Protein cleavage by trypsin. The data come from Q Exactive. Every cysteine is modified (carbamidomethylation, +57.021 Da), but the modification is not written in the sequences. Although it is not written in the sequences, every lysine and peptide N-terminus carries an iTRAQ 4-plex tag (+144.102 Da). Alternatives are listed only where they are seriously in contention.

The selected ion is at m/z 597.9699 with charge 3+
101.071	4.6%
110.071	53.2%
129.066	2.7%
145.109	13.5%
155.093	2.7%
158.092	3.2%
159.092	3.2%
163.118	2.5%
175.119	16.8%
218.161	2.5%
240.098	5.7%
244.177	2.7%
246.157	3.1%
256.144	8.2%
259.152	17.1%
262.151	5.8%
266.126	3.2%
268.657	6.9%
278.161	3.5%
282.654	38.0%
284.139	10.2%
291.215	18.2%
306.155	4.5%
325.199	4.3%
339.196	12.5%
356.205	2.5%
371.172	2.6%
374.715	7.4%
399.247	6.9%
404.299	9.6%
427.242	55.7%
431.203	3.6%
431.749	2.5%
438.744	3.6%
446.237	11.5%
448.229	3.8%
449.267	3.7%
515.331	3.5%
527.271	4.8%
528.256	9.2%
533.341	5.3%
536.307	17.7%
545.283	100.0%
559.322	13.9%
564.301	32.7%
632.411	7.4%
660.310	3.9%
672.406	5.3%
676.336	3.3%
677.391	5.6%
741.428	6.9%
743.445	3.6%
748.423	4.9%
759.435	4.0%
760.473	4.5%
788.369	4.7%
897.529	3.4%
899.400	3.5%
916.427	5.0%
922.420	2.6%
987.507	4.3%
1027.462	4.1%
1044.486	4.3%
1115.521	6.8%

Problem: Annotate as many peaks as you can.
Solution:
imm. Q 101.071
imm. H 110.071
cleaved tag 145.109
y_1-NH3 158.092
imm. W 159.092
y_1 175.119
int. PW-CO 256.144
b_1 259.152
y_2 262.151
b_4++ 282.654
int. PW 284.139
int. PAH 306.155
b_5++ 339.196
b_2 356.205
int. PWS 371.172
b_6++ 374.715
a_3 399.247
b_3 427.242
y_3-NH3 431.203
b_7++ 438.744
y_3 448.229
y_4-H2O 527.271
y_4-NH3 528.256
a_4 536.307
y_4 545.283
b_4 564.301
y_5 660.310
b_5 677.391
b_6 748.423
y_6 788.369
y_7-NH3 899.400
y_7 916.427
b_8-NH3 987.507
y_8-NH3 1027.462
y_8 1044.486
y_9 1115.521

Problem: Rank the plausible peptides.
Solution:
1) NPAHLAQQQDPWSR (confident)